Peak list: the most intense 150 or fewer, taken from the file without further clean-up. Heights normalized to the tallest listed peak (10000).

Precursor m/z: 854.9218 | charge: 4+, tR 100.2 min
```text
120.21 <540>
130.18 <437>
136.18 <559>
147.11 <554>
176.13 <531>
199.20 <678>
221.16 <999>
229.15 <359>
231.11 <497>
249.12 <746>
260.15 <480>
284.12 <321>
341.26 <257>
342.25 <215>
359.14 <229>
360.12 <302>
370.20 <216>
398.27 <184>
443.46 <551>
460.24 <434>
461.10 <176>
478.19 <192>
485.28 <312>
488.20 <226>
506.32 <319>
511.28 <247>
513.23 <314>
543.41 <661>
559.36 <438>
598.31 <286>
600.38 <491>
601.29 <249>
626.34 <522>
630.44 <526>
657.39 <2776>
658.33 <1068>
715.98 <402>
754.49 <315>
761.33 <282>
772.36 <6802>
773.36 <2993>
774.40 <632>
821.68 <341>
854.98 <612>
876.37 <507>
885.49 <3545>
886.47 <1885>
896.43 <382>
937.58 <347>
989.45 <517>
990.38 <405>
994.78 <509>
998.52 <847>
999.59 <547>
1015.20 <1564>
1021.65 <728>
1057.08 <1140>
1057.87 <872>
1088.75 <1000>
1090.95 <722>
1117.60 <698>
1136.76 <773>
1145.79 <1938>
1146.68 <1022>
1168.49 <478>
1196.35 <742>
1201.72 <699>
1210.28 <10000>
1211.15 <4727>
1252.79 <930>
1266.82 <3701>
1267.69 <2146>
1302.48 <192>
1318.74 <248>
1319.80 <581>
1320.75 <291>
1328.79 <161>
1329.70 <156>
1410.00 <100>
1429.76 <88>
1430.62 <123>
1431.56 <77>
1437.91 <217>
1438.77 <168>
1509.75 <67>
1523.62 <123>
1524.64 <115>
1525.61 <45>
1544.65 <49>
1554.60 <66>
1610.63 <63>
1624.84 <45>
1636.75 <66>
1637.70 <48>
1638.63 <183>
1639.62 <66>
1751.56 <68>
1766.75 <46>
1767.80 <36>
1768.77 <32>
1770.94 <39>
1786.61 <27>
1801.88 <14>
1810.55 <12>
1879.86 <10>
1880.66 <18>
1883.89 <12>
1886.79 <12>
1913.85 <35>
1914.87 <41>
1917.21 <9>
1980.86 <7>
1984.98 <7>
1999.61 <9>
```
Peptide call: FTEGAFKDWGYQLAREEFGGELIDGGPWLK [0.99]
Monoisotopic mass: 3415.6513 Da
Error: +2.0 ppm
Share of listed intensity explained: 64%
Backbone bonds with an ion: 17 of 29
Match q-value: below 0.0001
Residues the ladder does not order: F1-T2, E3-A5, F6-K7, W9-Q12, A14-E17, P27-W28
Marked peaks:
- 147.11: y1
- 260.15: y2
- 543.41: y4
- 600.38: y5
- 657.39: y6
- 772.36: y7
- 885.49: y8
- 443.46: y8++
- 998.52: y9
- 937.58: y17++
- 1318.74: y23++
- 1057.08: y28+++
- 249.12: b2
- 506.32: b5
- 896.43: b8
- 1430.62: b12
- 715.98: b12++
- 1015.20: b17++
- 1088.75: b18++
- 1145.79: b20++
- 1210.28: b21++
- 1266.82: b22++
- 1437.91: b26++
- 130.18: y1-NH3
- 1252.79: y22-NH3++
- 231.11: b2-H2O
- 360.12: b3-H2O
- 488.20: b5-H2O
- 221.16: a2
- 136.18: Y immonium
- 601.29: y5 isotope
- 658.33: y6 isotope
- 773.36: y7 isotope
- 886.47: y8 isotope
- 999.59: y9 isotope
- 1431.56: b12 isotope

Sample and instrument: The sample was digested using trypsin. Instrument = Orbitrap Fusion; fragmentation = HCD. Fragment tolerance: 0.5 m/z.